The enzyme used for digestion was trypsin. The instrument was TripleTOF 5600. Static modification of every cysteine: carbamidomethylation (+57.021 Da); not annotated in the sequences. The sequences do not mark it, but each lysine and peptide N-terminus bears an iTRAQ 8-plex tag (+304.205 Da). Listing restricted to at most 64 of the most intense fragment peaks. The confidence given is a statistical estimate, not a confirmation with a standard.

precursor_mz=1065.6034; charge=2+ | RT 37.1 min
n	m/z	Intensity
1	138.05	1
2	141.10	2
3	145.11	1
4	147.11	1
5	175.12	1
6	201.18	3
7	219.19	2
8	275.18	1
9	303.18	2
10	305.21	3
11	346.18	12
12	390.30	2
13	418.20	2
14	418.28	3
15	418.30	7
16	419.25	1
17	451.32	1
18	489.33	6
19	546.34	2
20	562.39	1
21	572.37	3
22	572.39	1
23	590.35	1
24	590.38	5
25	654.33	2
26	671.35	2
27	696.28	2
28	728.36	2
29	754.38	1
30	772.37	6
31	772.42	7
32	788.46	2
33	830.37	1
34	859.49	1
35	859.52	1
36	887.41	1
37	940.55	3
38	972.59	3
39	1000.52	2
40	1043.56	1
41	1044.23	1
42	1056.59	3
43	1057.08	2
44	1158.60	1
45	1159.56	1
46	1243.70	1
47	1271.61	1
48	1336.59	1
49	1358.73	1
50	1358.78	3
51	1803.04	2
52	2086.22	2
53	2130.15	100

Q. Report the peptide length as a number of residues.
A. Length: 18 residues.

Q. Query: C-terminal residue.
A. R, that is, arginine.

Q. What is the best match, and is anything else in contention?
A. LATPTALSALDTPLDGNR, very high, 99%

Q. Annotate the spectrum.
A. y1 at 175.12 | cleaved tag at 305.21 | y3 at 346.18 | a1 at 390.30 | b1 at 418.30 | b2 at 489.33 | a3 at 562.39 | b3-H2O at 572.37 | b3 at 590.38 | y6-NH3 at 654.33 | y6 at 671.35 | y7-H2O at 754.38 | b6 at 859.52 | y8 at 887.41 | b7 at 972.59 | y9 at 1000.52 | parent-H2O^2 at 1056.59 | parent-NH3^2 at 1057.08 | b11 at 1358.78 | parent at 2130.15

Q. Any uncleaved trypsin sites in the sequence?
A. No missed cleavages.

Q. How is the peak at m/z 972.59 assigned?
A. The signal at m/z 972.59 is annotated b7: the first 7 residues (LATPTAL), charge 1+.

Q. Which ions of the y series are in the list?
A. y1, y3, y6, y8 and y9.

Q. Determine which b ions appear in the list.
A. b1, b2, b3, b6, b7 and b11.